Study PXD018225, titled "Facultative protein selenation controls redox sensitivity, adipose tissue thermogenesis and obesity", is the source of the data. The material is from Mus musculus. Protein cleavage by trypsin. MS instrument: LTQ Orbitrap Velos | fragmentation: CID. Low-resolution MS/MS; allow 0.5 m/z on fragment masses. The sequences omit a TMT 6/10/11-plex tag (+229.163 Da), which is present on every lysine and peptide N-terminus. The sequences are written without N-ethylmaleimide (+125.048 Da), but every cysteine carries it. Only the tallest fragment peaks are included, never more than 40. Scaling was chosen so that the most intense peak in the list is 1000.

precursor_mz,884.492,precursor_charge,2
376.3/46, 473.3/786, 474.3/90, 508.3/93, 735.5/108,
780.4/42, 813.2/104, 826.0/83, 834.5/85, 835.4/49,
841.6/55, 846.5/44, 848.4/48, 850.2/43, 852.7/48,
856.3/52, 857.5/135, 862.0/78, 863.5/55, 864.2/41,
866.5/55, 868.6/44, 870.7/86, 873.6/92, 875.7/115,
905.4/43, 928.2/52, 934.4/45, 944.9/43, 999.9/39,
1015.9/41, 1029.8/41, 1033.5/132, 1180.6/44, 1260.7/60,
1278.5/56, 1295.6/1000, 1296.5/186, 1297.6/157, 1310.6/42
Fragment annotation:
| m/z | ion |
|---|---|
| 376.3 | y1 |
| 473.3 | y2 |
| 863.5 | y5 |
| 934.4 | y6 |
| 1260.7 | y9 |
| 508.3 | b2 |
| 834.5 | b5 |
| 905.4 | b6 |
| 1180.6 | b8 |
| 1295.6 | b9 |
| 846.5 | y5-17 |
| 1278.5 | b9-17 |
| 735.5 | y4 or b4 |
| 1033.5 | y7 or b7 |
| 875.7 | parent-18(2+) |
| 474.3 | y2 iso1 |
| 835.4 | b5 iso1 |
| 1296.5 | b9 iso1 |
Candidate sequences: {"YDNLVAQFDPK": 0.99}
Monoisotopic mass: 1766.9609 Da
Matched intensity: 68%
Cleavages seen: 6 of 10
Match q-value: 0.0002
Protein match: Histidine--tRNA ligase, mitochondrial (Hars2, Q99KK9)
Location: 363-373
Observed mass: 1766.969 Da
Stretches of unproven order: Y1-D2, N3-V5, Q7-F8